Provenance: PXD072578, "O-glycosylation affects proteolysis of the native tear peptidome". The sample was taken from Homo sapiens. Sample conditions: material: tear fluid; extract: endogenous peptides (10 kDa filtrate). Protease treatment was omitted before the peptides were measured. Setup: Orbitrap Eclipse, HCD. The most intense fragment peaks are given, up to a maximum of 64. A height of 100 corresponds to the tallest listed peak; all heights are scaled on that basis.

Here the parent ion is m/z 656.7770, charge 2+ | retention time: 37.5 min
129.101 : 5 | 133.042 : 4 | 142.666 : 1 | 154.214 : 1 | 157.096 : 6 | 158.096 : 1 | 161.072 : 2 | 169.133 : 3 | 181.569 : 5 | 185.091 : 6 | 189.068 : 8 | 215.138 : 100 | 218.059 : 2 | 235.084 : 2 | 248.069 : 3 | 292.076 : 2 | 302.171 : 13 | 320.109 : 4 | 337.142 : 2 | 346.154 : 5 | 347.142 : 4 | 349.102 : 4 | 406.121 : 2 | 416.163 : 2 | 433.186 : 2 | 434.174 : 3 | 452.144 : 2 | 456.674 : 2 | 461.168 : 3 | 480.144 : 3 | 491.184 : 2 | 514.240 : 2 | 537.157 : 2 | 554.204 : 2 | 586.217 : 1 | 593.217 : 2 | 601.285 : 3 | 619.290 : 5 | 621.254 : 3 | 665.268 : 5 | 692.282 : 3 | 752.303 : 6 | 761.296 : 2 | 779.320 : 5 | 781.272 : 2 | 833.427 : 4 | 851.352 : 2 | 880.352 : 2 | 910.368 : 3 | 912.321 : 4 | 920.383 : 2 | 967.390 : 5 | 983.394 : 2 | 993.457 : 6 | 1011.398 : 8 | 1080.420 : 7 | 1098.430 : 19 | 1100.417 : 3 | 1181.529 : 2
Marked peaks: 215.138 (y2) | 302.171 (y3) | 833.427 (y8) | 993.457 (y9) | 1181.529 (y11) | 189.068 (b2) | 320.109 (b3) | 480.144 (b4) | 537.157 (b5) | 665.268 (b6) | 752.303 (b7) | 912.321 (b8) | 456.674 (b8(2+)) | 1011.398 (b9) | 1098.430 (b10) | 1080.420 (b10-H2O) | 161.072 (a2) | 248.069 (int. SC[+57.0215]) | 347.142 (int. SC[+57.0215]V) | 349.102 (int. GMC[+57.0215]) | 406.121 (int. GMC[+57.0215]G) | 434.174 (int. SC[+57.0215]VS)
Candidate: MGMC[+57.0215]GKSC[+57.0215]VSPV (confident, 99%)
Theoretical neutral mass: 1311.5444 Da
Error: -3.7 ppm
Matched intensity: 67%
Bond coverage: 10 of 11
From protein: Antileukoproteinase (SLPI, P03973)
Location: 119-130
Protein's organism: Homo sapiens
Order taken from the database: P11-V12